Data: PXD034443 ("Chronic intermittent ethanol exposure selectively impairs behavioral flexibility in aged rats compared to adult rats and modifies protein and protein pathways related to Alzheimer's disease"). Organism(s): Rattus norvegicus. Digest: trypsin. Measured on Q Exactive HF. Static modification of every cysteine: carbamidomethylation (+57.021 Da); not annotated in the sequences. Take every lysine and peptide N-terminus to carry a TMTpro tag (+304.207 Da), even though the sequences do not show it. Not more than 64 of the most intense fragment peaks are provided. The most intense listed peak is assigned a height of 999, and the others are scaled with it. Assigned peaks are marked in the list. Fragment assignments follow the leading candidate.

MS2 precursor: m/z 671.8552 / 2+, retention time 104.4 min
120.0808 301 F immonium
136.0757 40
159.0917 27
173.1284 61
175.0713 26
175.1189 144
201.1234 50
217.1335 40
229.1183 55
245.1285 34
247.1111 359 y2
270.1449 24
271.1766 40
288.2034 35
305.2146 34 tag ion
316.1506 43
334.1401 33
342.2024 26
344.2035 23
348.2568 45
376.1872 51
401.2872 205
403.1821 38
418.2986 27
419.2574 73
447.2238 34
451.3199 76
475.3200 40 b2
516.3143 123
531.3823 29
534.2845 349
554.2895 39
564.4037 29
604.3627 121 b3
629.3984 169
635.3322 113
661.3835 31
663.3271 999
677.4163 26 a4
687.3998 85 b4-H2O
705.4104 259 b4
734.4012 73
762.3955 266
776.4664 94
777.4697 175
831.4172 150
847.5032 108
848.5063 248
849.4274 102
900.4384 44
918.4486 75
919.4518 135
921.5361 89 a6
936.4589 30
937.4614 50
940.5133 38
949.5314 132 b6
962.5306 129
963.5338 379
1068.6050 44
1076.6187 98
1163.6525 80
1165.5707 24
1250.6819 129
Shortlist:
1. GLETPFFPM | 98%
Modifications: only the fixed ones | Molecular formula: C58[13C]7H96N10[15N]2O16S | Theoretical neutral mass: 1341.6964 Da | Precursor error: -0.4 ppm | Bonds covered: 5 of 8 | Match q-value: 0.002 | Cleavage: one end was not made by the enzyme | Stretches of unproven order: G1-L2, P5-F6, P8-M9